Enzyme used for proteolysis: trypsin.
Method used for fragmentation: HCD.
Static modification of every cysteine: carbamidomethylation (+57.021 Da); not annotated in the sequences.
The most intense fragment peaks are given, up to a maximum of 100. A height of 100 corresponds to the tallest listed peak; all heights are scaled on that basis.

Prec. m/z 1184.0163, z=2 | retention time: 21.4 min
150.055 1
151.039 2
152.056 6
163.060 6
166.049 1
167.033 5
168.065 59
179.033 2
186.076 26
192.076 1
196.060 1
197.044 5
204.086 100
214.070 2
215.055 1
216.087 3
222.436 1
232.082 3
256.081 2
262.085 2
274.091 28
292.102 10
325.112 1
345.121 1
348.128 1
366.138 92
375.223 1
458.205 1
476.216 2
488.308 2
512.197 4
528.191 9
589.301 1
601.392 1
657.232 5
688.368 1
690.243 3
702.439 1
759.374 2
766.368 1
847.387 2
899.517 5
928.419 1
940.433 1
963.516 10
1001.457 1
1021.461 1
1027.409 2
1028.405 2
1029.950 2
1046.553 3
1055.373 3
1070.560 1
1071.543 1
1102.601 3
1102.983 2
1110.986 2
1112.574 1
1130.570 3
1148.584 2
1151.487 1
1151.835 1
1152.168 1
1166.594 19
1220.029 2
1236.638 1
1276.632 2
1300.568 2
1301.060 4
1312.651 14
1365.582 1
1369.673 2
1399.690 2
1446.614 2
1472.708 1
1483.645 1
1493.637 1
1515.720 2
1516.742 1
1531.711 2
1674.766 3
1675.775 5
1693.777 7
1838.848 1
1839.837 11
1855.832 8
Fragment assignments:
y_3 375.223
y_4 488.308
y_5 601.392
y_6 702.439
b_2 262.085
b_4 476.216
b_5 589.301
b_6 688.368
b_3-18 345.121
b_4-18 458.205
oxonium HexNAc-2H2O 168.065
oxonium HexNAc-H2O 186.076
oxonium HexNAc 204.086
oxonium HexHexNAc 366.138
oxonium HexHexNAcFuc 512.197
oxonium Hex2HexNAc 528.191
Y3(2+) 766.368
Y4(2+) 847.387
Y5(2+) 928.419
Y0 963.516
Y1 1166.594
Y1+Fuc 1312.651
Y2 1369.673
Y2+Fuc 1515.720
Y4 1693.777
Y5 1855.832
Potential peptides:
- NM[+15.9949]TLLVEK with an N-glycan of about 1404 Da, composition not settled (0.90)